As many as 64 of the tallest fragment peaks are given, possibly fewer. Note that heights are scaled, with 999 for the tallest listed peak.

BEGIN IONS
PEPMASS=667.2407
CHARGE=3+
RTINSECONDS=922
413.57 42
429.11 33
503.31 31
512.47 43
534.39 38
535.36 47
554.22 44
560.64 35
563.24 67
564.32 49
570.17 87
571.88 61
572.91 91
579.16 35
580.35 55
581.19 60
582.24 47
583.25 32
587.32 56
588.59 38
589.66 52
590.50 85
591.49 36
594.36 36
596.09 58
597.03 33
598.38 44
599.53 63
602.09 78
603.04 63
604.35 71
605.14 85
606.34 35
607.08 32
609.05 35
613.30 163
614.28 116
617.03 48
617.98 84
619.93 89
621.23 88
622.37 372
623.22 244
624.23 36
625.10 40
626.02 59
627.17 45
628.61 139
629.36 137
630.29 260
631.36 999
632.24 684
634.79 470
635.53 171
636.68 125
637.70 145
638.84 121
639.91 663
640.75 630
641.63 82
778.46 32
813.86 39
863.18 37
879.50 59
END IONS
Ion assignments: prec-H3PO4³⁺ (634.79), b4 (581.19), y7 (879.50), b5-H3PO4 (598.38), b13-H3PO4²⁺ (813.86), y4 (534.39)
Proposed sequence: KRS[+79.9663]EDES[+79.9663]ETEDEEEK 0.75; else KRSEDES[+79.9663]ET[+79.9663]EDEEEK 0.15; else KRS[+79.9663]EDESET[+79.9663]EDEEEK 0.10
Protein: DNA replication licensing factor MCM3 (MCM3, P25205)
Protein positions: 666-680
Observed mass: 1998.700 Da

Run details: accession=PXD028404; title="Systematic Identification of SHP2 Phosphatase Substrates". The specimen is from Homo sapiens. Recorded for this sample: strain: HEK293 SHP2 knockout; material: cells; genotype: SHP2 C459S/D425A substrate-trapping mutant; treatment: EGF; extract: global, PT66 phosphotyrosine antibody and PolyMAC enrichment. Proteins were proteolysed with trypsin. Mass spectrometer: LTQ Orbitrap Velos. Fragmentation method: CID. Expect fragment mass errors of up to 0.5 m/z.